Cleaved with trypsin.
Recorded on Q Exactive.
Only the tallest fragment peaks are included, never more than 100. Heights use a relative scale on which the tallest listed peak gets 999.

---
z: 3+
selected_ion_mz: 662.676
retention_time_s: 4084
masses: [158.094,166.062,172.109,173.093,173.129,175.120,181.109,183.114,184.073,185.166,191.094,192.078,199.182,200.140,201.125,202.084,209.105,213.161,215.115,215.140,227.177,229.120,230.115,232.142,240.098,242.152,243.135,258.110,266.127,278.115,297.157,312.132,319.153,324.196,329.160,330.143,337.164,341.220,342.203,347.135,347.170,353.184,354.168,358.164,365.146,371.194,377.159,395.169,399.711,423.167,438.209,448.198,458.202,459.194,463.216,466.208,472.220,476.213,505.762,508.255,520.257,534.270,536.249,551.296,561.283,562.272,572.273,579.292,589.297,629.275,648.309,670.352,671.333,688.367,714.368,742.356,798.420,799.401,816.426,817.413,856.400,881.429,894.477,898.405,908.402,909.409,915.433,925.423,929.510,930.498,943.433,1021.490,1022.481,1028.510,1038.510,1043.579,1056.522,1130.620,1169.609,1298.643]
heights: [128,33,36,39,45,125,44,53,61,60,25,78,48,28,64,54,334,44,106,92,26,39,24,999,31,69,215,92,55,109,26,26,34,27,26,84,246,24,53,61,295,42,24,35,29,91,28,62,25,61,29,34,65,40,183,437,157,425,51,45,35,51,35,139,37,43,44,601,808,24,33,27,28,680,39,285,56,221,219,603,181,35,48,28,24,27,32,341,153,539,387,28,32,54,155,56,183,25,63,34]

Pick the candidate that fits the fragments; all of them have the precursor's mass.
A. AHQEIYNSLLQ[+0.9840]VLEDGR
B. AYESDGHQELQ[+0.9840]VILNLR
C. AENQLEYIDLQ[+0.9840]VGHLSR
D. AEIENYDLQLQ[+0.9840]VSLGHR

AHQEIYNSLLQ[+0.9840]VLEDGR, option A. Number of matched b and y ions: 21 for A, 1 for B, 1 for C and 1 for D.

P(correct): 0.98
Annotated peaks: 158.094 y1-NH3 | 173.129 int. SL-CO | 175.120 y1 | 181.109 a2 | 183.114 int. SL-H2O | 184.073 int. NS-H2O | 185.166 int. VL-CO | 191.094 b2-H2O | 199.182 int. LL-CO | 201.125 int. SL | 202.084 int. NS | 209.105 b2 | 213.161 int. VL | 215.115 y2-NH3 | 215.140 int. EI-CO | 227.177 int. LL | 229.120 int. Q[+0.9840]V | 230.115 int. QE-CO | 232.142 y2 | 240.098 int. QE-H2O | 243.135 int. EI | 258.110 int. QE | 266.127 int. HQ | 278.115 int. YN | 319.153 b3-H2O | 329.160 y3-H2O | 330.143 y3-NH3 | 337.164 b3 | 342.203 int. LQ[+0.9840]V | 347.135 int. YNS-H2O | 347.170 y3 | 353.184 int. QEI-H2O | 358.164 int. LED | 365.146 int. YNS | 371.194 int. QEI | 377.159 int. HQE-H2O | 395.169 int. HQE | 448.198 b4-H2O | 458.202 y4-H2O | 463.216 b8-H2O++ | 466.208 b4 | 472.220 b8++ | 476.213 y4 | 508.255 int. HQEI | 551.296 a5 | 561.283 b5-H2O | 572.273 y5-NH3 | 579.292 b5 | 589.297 y5 | 670.352 y6-H2O | 688.367 y6 | 742.356 b6 | 799.401 y7-H2O | 816.426 y14-H2O++ | 817.413 y7 | 856.400 b7 | 915.433 a8 | 925.423 b8-H2O | 930.498 y8 | 943.433 b8 | 1038.510 b9-H2O | 1043.579 y9 | 1056.522 b9 | 1130.620 y10 | 1169.609 b10 | 1298.643 b11